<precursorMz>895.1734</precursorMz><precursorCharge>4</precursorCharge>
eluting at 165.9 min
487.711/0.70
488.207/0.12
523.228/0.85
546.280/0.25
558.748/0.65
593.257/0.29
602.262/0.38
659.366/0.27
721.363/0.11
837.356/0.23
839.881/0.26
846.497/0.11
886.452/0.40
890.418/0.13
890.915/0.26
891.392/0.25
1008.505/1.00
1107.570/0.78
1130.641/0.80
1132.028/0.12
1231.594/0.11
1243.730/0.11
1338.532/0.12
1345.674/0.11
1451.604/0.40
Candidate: YRDC(cam)LEHAASLYDGETHTLNDGSTLVLFHSR
Certainty: good
Share of listed intensity explained: 48%; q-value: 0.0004; Taxon: Pseudomonas putida; Observed mass: 3576.664 Da; Stretches of unproven order: Y1-E6, L11-L19, N20-V26, F28-R31
Matched peaks:
487.711  b7++
523.228  b8++
546.280  y4
558.748  b9++
593.257  b10-H2O++
602.262  b10++
659.366  y5
721.363  y13-NH3++
837.356  b6
890.915  parent-NH3++++
1231.594  y22++
1345.674  y12

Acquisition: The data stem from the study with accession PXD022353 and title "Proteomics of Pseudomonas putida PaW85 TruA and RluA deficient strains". Taxonomy: Pseudomonas putida KT2440. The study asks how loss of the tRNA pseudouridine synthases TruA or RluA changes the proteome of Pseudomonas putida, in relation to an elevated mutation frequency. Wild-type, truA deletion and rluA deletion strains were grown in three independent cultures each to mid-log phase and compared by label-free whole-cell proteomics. Experimental condition: strain: PaW85 (KT2440 isogenic); material: whole cells; genotype: truA deletion; medium: M9 glucose + casamino acids; time: mid-log phase. Protease used: trypsin. Source instrument: LTQ Orbitrap XL.